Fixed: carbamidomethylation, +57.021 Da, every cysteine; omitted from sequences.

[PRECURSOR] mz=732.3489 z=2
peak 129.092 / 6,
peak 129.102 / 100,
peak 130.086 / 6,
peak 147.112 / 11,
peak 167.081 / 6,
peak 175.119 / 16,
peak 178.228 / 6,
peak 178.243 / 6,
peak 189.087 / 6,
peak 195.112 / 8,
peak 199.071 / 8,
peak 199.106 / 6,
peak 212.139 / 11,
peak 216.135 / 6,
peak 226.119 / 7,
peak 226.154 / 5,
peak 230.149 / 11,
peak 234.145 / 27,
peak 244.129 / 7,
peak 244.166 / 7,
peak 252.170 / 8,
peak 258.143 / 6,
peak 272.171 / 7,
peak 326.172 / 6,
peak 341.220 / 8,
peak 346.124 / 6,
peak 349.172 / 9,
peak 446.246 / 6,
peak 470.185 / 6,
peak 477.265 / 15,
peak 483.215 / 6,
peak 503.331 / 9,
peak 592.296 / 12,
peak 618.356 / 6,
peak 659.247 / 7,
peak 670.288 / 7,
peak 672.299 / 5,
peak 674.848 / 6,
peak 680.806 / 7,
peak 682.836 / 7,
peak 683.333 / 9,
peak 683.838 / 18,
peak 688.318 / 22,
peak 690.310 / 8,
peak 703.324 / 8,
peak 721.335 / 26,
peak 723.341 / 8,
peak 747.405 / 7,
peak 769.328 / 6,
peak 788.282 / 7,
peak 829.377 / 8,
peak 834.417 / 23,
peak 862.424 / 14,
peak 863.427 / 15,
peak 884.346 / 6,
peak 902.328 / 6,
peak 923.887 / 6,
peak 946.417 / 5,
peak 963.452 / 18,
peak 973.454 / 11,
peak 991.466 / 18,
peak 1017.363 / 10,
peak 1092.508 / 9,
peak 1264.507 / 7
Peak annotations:
m/z 175.12: y1 +R
m/z 721.34: y5
m/z 834.42: y6 +L
m/z 963.45: y7 +E
m/z 1092.51: y8 +E
m/z 258.14: b2 +KE
m/z 703.32: y5-H2O
m/z 946.42: y7-NH3
m/z 483.22: b4-H2O
m/z 230.15: a2
m/z 723.34: precursor-H2O++
Top candidate: KENEELNERM[Oxidation]R
Confidence: 0.99
Also possible: none
Modified residues: oxidation on M10 | Elemental formula: C57H98N20O23S | Monoisotopic mass: 1462.6834 Da | Error: -0.1 ppm | Matched intensity: 20% | Taxon: Mus musculus | Residues the ladder does not order: K1-E2, N7-M10

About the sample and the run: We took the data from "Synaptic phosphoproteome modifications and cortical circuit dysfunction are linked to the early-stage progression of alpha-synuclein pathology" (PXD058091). Organism of origin: Mus musculus. Sample details: strain: C57; material: sensorimotor cortex homogenate; treatment: alpha-synuclein preformed fibrils; time: 3 months post-injection; extract: phosphopeptide enrichment (PolyMAC). The protease used was trypsin. For these measurements the instrument was Orbitrap Fusion Lumos and fragmentation was done by HCD.